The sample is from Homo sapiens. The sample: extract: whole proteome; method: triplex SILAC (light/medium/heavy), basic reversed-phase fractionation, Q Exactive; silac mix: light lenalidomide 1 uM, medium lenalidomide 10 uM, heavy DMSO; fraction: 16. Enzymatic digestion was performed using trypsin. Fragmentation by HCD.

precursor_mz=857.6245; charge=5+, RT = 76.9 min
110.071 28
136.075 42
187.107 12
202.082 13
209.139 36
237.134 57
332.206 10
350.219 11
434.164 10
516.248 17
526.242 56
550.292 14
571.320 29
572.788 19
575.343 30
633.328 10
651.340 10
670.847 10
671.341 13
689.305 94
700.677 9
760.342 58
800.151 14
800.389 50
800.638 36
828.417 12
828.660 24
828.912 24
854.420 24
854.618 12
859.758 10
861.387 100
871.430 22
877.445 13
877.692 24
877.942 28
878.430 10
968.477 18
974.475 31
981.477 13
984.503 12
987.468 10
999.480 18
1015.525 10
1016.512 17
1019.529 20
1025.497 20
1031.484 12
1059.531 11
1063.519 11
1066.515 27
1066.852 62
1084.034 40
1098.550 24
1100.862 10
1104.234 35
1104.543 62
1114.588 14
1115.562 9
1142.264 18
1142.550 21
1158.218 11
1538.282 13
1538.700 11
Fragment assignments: 861.39 y7, 689.31 y5, 1066.85 b28+++ 13C, 760.34 y6, 237.13 b2, 526.24 y4, 136.08 imm Y, 1084.03 b19++, 209.14 a2, 1104.23 b29+++, 974.48 y8, 110.07 imm H, 1066.52 b28+++, 1098.55 b10, 871.43 b8, 550.29 b5, 984.50 b9, 1059.53 y18++, 350.22 b3, 987.47 y25+++, 1100.86 y28+++, 651.34 b6, 332.21 b3-H2O, 633.33 b6-H2O
Candidate: HVLEATYGINIITPREDEDPHRPPTSEELLTAYGYMR 90%
PTMs: none
Formula: C189H291N51O61S
Precursor mass error: -2.2 ppm
Matched intensity: 52%
Cleavages seen: 15 of 36
Source protein: Large subunit GTPase 1 homolog (LSG1, Q9H089)
Protein positions: 481-517
Order not fixed by the main ion series: H1-V2, E4-A5, Y7-G8, T13-D19, P20-E28, G34-R37